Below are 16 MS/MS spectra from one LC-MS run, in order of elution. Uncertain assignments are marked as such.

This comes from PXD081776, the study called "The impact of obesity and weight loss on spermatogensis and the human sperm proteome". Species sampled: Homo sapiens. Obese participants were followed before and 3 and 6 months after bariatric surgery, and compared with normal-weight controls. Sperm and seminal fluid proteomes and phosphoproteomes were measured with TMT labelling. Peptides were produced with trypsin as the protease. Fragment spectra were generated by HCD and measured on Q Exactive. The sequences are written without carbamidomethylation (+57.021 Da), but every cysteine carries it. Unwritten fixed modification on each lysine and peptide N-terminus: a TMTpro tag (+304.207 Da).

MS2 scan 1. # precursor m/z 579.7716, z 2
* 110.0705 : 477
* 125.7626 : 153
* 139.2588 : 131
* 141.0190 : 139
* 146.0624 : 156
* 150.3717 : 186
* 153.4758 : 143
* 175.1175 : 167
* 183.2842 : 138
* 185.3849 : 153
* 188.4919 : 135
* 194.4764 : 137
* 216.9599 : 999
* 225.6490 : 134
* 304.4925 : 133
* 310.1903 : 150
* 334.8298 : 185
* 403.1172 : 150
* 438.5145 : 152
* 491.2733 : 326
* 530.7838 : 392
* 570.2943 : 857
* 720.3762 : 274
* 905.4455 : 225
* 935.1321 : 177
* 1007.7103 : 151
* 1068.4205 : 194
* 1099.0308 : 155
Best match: ADTQPS(ph)R (prob. 90%)
Matched peaks:
y1 175.1175
b2 491.2733
b4 720.3762
y5-H3PO4 570.2943
parent-H3PO4++ 530.7838

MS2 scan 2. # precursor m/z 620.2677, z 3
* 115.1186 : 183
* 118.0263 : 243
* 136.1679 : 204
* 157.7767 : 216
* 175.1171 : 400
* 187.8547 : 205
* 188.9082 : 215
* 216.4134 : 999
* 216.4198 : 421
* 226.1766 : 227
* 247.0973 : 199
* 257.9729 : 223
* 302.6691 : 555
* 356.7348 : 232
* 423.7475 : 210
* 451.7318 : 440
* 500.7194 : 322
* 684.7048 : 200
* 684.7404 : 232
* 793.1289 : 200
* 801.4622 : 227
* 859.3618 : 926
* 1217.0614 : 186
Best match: RQS(ph)EDPSCPNER (prob. 60%); or none of these (prob. 40%)
Matched peaks:
y1 175.1171
y7 859.3618
b5++ 500.7194
b5-H3PO4++ 451.7318

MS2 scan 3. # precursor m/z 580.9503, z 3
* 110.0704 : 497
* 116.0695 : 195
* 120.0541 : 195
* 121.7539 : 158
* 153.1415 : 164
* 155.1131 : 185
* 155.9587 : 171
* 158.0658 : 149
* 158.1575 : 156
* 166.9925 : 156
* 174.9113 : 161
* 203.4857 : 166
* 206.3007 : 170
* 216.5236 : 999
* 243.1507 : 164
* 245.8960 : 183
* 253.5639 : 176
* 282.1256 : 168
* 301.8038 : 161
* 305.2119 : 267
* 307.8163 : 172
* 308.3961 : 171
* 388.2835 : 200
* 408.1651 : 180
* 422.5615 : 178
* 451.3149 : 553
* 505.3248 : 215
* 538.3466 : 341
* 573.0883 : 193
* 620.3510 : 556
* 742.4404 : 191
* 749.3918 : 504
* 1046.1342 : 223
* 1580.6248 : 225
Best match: LSDEAS(ph)SESK (prob. 55%); or LSDEASS(ph)ESK (prob. 45%)
These differ only in where the modification sits.
Matched peaks (top candidate):
y1 451.3149
y2 538.3466
b2 505.3248
b3 620.3510
b4 749.3918
intact tag 305.2119

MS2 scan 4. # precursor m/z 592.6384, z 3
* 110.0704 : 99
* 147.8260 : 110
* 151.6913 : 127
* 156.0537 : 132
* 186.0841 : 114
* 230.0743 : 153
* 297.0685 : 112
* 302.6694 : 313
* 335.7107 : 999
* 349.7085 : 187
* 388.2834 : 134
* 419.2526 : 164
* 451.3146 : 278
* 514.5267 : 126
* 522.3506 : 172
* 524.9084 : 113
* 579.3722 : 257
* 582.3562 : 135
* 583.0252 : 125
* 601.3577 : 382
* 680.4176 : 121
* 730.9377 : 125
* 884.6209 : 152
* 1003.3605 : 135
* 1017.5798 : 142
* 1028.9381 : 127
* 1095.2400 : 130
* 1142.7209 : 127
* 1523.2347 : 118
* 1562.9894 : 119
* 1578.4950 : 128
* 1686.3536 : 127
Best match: GGLS(ph)PANDTGAK (prob. 99%)
Matched peaks:
y1 451.3146
y2 522.3506
y3 579.3722
y4 680.4176
b2 419.2526
b4-H3PO4 601.3577

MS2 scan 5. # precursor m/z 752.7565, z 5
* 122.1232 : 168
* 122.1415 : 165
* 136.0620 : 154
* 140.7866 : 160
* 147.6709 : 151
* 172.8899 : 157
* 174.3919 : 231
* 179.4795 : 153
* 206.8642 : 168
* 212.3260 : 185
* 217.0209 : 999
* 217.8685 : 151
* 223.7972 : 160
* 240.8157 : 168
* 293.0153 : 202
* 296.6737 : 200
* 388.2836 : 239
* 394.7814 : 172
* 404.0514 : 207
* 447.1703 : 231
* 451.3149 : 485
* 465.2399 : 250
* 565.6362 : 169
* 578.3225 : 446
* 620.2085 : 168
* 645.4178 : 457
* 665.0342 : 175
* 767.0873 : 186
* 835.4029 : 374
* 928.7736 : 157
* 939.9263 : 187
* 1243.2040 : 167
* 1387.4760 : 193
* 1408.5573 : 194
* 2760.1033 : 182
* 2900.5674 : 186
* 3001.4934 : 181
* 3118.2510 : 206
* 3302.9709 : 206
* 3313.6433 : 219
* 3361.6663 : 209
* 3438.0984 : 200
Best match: CLPCPSQS(ph)PSSCPPQPCTKPCPPK (prob. 30%); or CLPCPS(ph)QSPSSCPPQPCTKPCPPK (prob. 10%); or CLPCPSQSPSS(ph)CPPQPCTKPCPPK (prob. 5%); or CLPCPSQSPS(ph)SCPPQPCTKPCPPK (prob. 5%); or none of these (prob. 50%)
These differ only in where the modification sits.
Matched peaks (top candidate):
y1 451.3149
y3 645.4178
b1 465.2399
b2 578.3225
b4 835.4029

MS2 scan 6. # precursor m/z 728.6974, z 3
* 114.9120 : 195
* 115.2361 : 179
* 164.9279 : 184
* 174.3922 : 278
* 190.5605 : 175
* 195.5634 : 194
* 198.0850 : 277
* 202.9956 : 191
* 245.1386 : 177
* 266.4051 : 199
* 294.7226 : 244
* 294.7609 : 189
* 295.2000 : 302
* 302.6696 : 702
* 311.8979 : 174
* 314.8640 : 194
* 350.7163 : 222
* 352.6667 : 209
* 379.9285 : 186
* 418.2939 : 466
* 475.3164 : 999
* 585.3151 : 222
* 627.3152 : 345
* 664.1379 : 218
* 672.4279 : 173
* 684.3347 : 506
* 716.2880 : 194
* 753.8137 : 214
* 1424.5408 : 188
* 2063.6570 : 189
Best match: IGPQQSISTSVGPSAS(ph)QR (prob. 35%); or IGPQQSISTSVGPS(ph)ASQR (prob. 25%); or none of these (prob. 40%)
These differ only in where the modification sits.
Matched peaks (top candidate):
b1 418.2939
b2 475.3164
y6-H3PO4 627.3152
y7-H3PO4 684.3347

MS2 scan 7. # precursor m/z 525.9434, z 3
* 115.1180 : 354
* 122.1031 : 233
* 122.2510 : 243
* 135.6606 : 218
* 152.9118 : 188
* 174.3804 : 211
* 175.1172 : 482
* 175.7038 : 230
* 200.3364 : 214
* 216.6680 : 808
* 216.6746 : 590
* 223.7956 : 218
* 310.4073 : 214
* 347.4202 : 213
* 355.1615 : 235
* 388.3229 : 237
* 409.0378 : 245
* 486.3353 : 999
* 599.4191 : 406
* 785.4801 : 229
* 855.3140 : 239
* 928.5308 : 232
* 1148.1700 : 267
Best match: TS(ph)ESSTILVVR (prob. 25%); or TSES(ph)STILVVR (prob. 25%); or TSESS(ph)TILVVR (prob. 20%); or T(ph)SESSTILVVR (prob. 15%); or none of these (prob. 15%)
These differ only in where the modification sits.
Matched peaks (top candidate):
y1 175.1172
y4 486.3353
y5 599.4191

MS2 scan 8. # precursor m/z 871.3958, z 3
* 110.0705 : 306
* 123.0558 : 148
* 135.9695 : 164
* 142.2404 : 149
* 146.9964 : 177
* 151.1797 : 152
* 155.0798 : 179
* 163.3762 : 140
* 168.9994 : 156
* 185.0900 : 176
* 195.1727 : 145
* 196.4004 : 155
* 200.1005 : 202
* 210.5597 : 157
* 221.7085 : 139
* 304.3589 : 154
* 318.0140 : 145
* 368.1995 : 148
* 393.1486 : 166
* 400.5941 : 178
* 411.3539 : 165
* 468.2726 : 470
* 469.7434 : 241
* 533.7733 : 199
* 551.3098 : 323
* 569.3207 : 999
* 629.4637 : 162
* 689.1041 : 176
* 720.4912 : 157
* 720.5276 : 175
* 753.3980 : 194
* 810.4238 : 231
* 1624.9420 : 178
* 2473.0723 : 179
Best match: YTPSGQAGAAASESLFVS(ph)NHAY (prob. 25%); or YTPSGQAGAAASESLFVSNHAY(ph) (prob. 15%); or YTPSGQAGAAASES(ph)LFVSNHAY (prob. 10%); or YTPSGQAGAAAS(ph)ESLFVSNHAY (prob. 10%); or none of these (prob. 40%)
These differ only in where the modification sits.
Matched peaks (top candidate):
b1 468.2726
b2 569.3207
b4 753.3980
b5 810.4238
b2-H2O 551.3098
imm H 110.0705

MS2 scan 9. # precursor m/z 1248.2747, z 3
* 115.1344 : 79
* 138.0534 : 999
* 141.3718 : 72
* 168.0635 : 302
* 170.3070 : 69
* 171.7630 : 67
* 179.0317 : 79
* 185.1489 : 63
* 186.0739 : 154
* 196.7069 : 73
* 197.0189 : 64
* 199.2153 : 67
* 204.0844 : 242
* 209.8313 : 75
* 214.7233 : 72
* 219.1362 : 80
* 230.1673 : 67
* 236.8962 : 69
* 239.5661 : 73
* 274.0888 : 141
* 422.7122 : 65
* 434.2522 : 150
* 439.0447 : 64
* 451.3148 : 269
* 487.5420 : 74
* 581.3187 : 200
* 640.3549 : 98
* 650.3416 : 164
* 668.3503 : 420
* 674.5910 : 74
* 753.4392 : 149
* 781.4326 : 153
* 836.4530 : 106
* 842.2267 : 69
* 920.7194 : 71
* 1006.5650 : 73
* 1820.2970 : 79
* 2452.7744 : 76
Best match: EFSLPPCVDEKDVTYSYGLGS(ph)CVK (prob. 85%); or none of these (prob. 15%)
Matched peaks:
y1 451.3148
b1 434.2522
b2 581.3187
b3 668.3503
b4 781.4326
y5-H3PO4 836.4530
y7-H3PO4 1006.5650
b3-H2O 650.3416
a3 640.3549
a4 753.4392

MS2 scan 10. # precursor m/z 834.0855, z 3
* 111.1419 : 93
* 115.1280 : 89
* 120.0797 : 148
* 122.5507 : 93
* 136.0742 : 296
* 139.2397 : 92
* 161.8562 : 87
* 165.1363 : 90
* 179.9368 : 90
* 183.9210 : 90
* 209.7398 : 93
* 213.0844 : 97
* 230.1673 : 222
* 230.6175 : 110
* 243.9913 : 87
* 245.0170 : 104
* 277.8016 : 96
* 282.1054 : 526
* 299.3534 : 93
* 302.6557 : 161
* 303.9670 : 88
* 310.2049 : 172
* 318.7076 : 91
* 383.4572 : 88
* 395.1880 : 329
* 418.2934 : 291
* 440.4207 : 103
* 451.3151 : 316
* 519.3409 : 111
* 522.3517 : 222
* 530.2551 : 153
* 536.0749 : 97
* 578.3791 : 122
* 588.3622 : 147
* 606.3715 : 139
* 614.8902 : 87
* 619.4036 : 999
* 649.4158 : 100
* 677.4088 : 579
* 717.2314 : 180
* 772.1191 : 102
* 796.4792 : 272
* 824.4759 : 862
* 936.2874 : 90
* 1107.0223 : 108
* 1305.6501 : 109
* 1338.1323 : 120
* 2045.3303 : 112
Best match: LTSAFPDS(ph)LYECLPAK (prob. 70%); or LTSAFPDSLY(ph)ECLPAK (prob. 30%)
These differ only in where the modification sits.
Matched peaks (top candidate):
y1 451.3151
y2 522.3517
y3 619.4036
y3++ 310.2049
b1 418.2934
b2 519.3409
b3 606.3715
b4 677.4088
b5 824.4759
b3-H2O 588.3622
a3 578.3791
a4 649.4158
a5 796.4792
internal PD 213.0844
imm F 120.0797
imm Y 136.0742

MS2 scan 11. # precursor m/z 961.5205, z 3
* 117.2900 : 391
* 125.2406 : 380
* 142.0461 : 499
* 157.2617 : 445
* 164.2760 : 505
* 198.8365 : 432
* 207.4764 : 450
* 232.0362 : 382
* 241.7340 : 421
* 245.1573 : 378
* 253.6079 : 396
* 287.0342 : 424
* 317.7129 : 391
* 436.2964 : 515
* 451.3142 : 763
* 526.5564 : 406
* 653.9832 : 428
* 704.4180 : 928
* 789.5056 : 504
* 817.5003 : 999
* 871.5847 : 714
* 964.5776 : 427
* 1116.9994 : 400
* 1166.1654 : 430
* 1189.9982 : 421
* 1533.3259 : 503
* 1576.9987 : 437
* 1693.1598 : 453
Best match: LQTGIPVT(ph)TSGENLTDPPLLK (prob. 25%); or LQTGIPVTTSGENLT(ph)DPPLLK (prob. 15%); or LQTGIPVTTS(ph)GENLTDPPLLK (prob. 10%); or LQTGIPVTT(ph)SGENLTDPPLLK (prob. 10%); or none of these (prob. 40%)
These differ only in where the modification sits.
Matched peaks (top candidate):
y1 451.3142
y5 871.5847
y5++ 436.2964
b4 704.4180
b5 817.5003
a5 789.5056

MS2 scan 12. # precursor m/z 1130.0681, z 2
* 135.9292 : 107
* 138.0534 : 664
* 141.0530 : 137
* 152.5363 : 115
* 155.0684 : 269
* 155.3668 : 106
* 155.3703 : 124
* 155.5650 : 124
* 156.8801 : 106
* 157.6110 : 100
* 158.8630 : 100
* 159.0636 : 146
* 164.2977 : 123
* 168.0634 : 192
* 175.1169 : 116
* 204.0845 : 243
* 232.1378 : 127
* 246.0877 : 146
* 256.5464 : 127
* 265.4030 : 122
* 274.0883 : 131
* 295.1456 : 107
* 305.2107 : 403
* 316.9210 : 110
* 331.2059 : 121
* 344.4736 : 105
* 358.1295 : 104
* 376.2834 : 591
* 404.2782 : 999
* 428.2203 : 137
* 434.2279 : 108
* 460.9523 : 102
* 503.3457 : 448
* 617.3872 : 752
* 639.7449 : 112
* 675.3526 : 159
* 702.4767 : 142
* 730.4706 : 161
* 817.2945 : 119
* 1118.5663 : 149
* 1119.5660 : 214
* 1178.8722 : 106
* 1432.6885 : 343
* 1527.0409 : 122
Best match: VVNLPTDLFNS(ph)VMNVGR (prob. 85%); or VVNLPT(ph)DLFNSVMNVGR (prob. 10%)
These differ only in where the modification sits.
Matched peaks (top candidate):
y1 175.1169
y2 232.1378
y3 331.2059
y6 675.3526
b1 404.2782
b2 503.3457
b3 617.3872
b4 730.4706
y4-NH3 428.2203
y10-H3PO4 1118.5663
a1 376.2834
a4 702.4767
internal MN 246.0877
intact tag 305.2107

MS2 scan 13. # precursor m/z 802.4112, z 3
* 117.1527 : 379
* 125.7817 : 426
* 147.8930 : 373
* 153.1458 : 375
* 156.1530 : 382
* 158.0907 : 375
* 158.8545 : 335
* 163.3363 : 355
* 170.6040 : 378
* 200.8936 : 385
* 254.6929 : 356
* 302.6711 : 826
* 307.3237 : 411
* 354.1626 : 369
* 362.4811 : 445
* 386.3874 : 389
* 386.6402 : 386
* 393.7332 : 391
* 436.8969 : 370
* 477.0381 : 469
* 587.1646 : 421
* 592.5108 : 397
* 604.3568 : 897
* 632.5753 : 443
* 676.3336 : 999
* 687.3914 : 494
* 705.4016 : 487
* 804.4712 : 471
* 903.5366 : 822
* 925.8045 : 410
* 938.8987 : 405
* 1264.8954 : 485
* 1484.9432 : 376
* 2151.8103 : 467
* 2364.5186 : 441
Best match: LADTVVLAGGS(ph)TLFPGFAER (prob. 45%); or LADTVVLAGGST(ph)LFPGFAER (prob. 45%)
These differ only in where the modification sits.
Matched peaks (top candidate):
y6 676.3336
b3 604.3568
b4 705.4016
b5 804.4712
b6 903.5366
y1-NH3 158.0907
b4-H2O 687.3914

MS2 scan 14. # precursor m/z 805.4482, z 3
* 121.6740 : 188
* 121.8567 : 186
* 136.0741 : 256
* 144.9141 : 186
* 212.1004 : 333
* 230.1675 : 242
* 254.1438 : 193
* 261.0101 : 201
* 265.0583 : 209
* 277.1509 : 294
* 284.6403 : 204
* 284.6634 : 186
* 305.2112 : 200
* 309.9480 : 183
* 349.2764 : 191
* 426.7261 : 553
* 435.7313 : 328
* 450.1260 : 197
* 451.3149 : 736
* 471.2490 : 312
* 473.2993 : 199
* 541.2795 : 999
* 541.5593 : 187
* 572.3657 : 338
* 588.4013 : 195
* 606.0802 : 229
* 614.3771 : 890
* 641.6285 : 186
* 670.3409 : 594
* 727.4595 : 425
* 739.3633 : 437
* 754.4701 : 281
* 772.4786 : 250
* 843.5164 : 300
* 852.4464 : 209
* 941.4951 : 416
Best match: S(ph)VVSLATGAGAIYLLYK (prob. 90%)
Matched peaks:
y1 451.3149
y2 614.3771
y3 727.4595
b3 670.3409
b6 941.4951
b2-H3PO4 473.2993
b3-H3PO4 572.3657
b4-H2O 739.3633
b5-H3PO4 772.4786
b5-H2O 852.4464
b6-H3PO4 843.5164
internal IY 277.1509
imm Y 136.0741
intact tag 305.2112

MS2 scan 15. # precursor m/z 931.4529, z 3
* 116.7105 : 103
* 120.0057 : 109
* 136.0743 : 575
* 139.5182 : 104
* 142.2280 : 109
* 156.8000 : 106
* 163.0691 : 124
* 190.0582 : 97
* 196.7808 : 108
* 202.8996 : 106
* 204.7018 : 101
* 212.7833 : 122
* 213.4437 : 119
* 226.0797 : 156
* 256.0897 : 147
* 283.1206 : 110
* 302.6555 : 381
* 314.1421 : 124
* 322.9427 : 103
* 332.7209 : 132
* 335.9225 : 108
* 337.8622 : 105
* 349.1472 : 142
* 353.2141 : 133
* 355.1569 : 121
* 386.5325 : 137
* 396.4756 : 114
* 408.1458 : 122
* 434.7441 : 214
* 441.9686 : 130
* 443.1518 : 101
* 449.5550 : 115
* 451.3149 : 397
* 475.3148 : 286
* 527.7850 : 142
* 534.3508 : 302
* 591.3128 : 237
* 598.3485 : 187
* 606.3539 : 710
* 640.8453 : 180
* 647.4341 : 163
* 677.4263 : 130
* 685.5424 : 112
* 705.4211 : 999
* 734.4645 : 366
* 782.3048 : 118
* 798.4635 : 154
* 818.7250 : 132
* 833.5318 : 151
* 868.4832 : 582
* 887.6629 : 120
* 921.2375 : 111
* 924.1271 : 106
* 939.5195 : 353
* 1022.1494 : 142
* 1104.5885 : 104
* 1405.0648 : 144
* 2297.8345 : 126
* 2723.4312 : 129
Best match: GLMVYANQVAS(ph)DMMVSLM(ox)K (prob. 85%); or none of these (prob. 15%)
Matched peaks:
y1 451.3149
y2 598.3485
y4 798.4635
b2 475.3148
b3 606.3539
b4 705.4211
b5 868.4832
b6 939.5195
y2-CH4SO 534.3508
y3-CH4SO 647.4341
y4-CH4SO 734.4645
y5-CH4SO 833.5318
a4 677.4263
internal ANQ 314.1421
internal YAN 349.1472
imm Y 136.0743

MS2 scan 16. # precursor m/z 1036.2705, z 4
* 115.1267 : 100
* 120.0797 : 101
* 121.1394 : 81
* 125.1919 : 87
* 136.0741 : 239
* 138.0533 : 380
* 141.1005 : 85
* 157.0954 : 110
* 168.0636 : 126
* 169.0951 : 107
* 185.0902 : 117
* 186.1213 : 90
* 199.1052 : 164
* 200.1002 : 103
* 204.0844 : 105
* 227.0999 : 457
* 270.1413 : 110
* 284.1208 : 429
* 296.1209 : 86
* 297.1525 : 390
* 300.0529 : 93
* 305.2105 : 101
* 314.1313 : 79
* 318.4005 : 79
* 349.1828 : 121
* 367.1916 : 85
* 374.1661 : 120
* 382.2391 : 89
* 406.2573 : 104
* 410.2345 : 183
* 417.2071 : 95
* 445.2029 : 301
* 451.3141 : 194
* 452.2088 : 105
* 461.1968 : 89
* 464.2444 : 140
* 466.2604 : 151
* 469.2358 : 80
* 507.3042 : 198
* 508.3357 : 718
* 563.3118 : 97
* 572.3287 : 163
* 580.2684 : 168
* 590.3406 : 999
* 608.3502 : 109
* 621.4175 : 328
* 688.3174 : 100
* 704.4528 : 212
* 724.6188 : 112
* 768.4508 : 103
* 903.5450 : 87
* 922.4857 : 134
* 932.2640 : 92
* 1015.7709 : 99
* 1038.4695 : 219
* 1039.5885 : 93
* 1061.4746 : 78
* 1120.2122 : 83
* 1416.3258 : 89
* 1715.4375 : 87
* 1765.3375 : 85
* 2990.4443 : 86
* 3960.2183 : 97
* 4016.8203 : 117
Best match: TTT(ph)PPSSPPPTAVSPEFAYVPADPAQLAAQM(ox)LGK (prob. 35%); or TTTPPSS(ph)PPPTAVSPEFAYVPADPAQLAAQM(ox)LGK (prob. 20%); or TTTPPS(ph)SPPPTAVSPEFAYVPADPAQLAAQM(ox)LGK (prob. 5%); or none of these (prob. 40%)
These differ only in where the modification sits.
Matched peaks (top candidate):
y1 451.3141
y2 508.3357
y3 621.4175
y4 768.4508
b1 406.2573
b2 507.3042
b3 688.3174
y4-CH4SO 704.4528
y6-CH4SO 903.5450
b3-H3PO4 590.3406
b7-H2O 1038.4695
internal PTA 270.1413
internal PAD 284.1208
internal SPE-H2O 296.1209
internal PAQ 297.1525
internal SPE 314.1313
internal PPTA 367.1916
internal PEF 374.1661
internal PAQL 410.2345
internal PEFA 445.2029
internal PADPA 452.2088
internal SPEF 461.1968
internal PPPTA 464.2444
internal PPTAV 466.2604
internal PPPTAV 563.3118
internal PADPAQ 580.2684
imm F 120.0797
imm Y 136.0741
intact tag 305.2105